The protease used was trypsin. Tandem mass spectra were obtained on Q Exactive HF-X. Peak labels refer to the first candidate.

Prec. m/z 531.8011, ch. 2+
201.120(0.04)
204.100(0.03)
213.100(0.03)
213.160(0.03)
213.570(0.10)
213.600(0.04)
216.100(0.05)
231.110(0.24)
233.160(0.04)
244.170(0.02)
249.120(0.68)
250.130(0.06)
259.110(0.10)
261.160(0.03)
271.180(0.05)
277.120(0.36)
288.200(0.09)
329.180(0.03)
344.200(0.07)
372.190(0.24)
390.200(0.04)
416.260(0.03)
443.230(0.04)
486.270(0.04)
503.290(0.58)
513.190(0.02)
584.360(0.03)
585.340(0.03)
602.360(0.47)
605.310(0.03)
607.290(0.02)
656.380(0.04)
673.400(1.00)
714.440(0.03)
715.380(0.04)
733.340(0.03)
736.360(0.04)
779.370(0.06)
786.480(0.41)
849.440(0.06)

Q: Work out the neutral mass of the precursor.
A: That works out to 1061.588 Da: (m/z − 1.00728) × 2.

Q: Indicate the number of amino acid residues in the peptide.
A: Number of residues: 9.

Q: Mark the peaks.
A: [(249.120, "a2"), (259.110, "b2-H2O"), (261.160, "int. FI"), (271.180, "y2-NH3"), (277.120, "b2"), (288.200, "y2"), (329.180, "int. SQL"), (372.190, "b3-H2O"), (390.200, "b3"), (416.260, "y3"), (443.230, "b4-H2O"), (486.270, "y4-NH3"), (503.290, "y4"), (585.340, "y5-NH3"), (602.360, "y5"), (656.380, "y6-NH3"), (673.400, "y6"), (786.480, "y7")]

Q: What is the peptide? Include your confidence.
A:
1. EFIAVSQLR [secure]

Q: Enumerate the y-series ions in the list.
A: y2, y3, y4, y5, y6 and y7.

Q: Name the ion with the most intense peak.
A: m/z 673.400 = y6; the last 6 residues (AVSQLR), charge 1+.

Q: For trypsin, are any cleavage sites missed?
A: No.